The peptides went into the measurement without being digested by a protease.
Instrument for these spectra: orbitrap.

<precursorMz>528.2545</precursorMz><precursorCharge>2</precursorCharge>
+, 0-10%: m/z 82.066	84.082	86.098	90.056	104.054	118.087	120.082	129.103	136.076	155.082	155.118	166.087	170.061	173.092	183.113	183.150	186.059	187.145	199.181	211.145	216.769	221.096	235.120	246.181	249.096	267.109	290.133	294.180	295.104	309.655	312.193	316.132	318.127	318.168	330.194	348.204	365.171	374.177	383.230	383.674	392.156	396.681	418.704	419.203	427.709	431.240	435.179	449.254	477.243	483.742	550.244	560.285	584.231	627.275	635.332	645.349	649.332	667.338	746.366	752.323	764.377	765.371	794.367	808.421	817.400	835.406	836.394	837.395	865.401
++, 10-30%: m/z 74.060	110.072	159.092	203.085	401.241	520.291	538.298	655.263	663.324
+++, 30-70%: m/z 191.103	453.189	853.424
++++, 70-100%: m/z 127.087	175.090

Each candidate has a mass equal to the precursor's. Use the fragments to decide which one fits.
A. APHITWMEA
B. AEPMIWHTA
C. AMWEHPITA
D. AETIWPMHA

C - AMWEHPITA.

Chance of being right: 99%
Ion assignments:
90.056 y1
191.103 y2
401.241 y4
538.298 y5
667.338 y6
853.424 y7
203.085 b2
655.263 b5
752.323 b6
865.401 b7
173.092 y2-H2O
383.230 y4-H2O
520.291 y5-H2O
649.332 y6-H2O
835.406 y7-H2O
175.090 a2
627.275 a5
183.150 internal-PI-CO
211.145 internal-PI
235.120 internal-HP
267.109 internal-EH
290.133 internal-MW-CO
294.180 internal-PIT-H2O
312.193 internal-PIT
316.132 internal-WE
318.127 internal-MW
348.204 internal-HPI
435.179 internal-WEH-H2O
449.254 internal-HPIT
453.189 internal-WEH
550.244 internal-WEHP
584.231 internal-MWEH
74.060 imm T
86.098 imm L/I
104.054 imm M
110.072 imm H
159.092 imm W